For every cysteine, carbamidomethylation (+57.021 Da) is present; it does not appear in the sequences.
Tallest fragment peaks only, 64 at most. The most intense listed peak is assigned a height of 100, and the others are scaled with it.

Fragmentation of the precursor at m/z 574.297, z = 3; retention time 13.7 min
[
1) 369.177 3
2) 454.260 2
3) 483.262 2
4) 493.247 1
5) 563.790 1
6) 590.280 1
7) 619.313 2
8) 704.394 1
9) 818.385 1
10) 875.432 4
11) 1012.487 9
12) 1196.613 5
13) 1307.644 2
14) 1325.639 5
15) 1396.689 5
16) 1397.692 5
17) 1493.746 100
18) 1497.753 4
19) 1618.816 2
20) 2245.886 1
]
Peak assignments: 875.432 y8+ | 1012.487 y9+ +H | 1196.613 y11+ +AI | 1325.639 y12+ +E | 1396.689 y13+ +A | 1493.746 y14+ +P | 1307.644 y12-H2O+ | 369.177 PAEA internal | 1397.692 y13+ M+1
Sequence: NIPAEAIHGDKSQNAR (90%)
Modifications: none
Formula: C71H117N25O25
Monoisotopic mass: 1719.8652 Da
Intensity explained: 89%
From protein: DEAD-box ATP-dependent RNA helicase RhpA (Fjoh_4573, A5FB52)
Position in protein: 269-284
Species: Flavobacterium johnsoniae

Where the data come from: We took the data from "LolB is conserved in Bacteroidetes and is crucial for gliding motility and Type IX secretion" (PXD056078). Species of origin: Flavobacterium johnsoniae. Proteolysis was carried out with trypsin. These spectra were measured on timsTOF Pro.